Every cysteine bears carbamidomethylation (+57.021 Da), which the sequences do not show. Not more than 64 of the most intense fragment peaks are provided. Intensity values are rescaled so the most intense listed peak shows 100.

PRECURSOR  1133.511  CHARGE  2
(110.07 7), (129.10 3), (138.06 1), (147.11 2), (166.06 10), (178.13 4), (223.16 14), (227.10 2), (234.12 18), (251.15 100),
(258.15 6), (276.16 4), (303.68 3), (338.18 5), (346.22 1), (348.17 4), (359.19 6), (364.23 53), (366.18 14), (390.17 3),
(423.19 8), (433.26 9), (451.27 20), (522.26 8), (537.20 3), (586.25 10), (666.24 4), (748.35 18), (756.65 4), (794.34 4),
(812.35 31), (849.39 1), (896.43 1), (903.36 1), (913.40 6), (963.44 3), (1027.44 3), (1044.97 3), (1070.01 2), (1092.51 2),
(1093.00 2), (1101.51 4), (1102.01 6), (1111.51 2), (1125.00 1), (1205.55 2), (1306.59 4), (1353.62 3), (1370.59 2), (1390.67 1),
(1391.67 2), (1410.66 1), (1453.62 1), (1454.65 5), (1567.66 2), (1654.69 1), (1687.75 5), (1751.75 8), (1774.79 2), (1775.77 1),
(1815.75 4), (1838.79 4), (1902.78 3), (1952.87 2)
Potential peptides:
* LHISPSNM[+15.9949]TNQNTPEYM[+15.9949]EK, probability 99%
Elemental formula: C94H148N26O35S2 | Theoretical neutral mass: 2265.0042 Da | Intensity explained: 82% | Bond coverage: 12 of 18 | Observed mass: 2265.007 Da
Peak identities: 110.07 (imm(H)); 129.10 (y1-H2O); 147.11 (y1); 223.16 (a2); 227.10 (internal PE); 251.15 (b2); 258.15 (y2-H2O); 276.16 (y2); 338.18 (internal HIS); 346.22 (b3-H2O); 359.19 (y3-CH4SO); 364.23 (b3); 390.17 (internal PEY); 423.19 (y3); 433.26 (b4-H2O); 451.27 (b4); 522.26 (y4-CH4SO); 537.20 (internal PEYM[+15.9949]); 586.25 (y4); 666.24 (internal PEYM[+15.9949]E); 748.35 (y6-CH4SO); 794.34 (y6-H2O); 812.35 (y6); 849.39 (y7-CH4SO); 896.43 (b8); 913.40 (y7); 963.44 (y8-CH4SO); 1027.44 (y8); 1101.51 (precursor-CH4SO^2); 1102.01 (precursor-CH4SO^2+i); 1111.51 (b10); 1125.00 (precursor-NH3^2); 1205.55 (y10-CH4SO); 1306.59 (y11-CH4SO); 1353.62 (b12); 1370.59 (y11); 1390.67 (b13-CH4SO); 1391.67 (b13-CH4SO+i); 1453.62 (y12-CH4SO); 1567.66 (y13-CH4SO); 1751.75 (y15-CH4SO); 1815.75 (y15); 1838.79 (y16-CH4SO); 1902.78 (y16)

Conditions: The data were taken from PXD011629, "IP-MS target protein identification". Conditions of this sample: material: SDS-PAGE gel band of immunoprecipitate; treatment: immunoprecipitation with monoclonal antibody; extract: antibody pull-down, in-gel digest. The proteins were cleaved with trypsin. Fragmentation was done with HCD.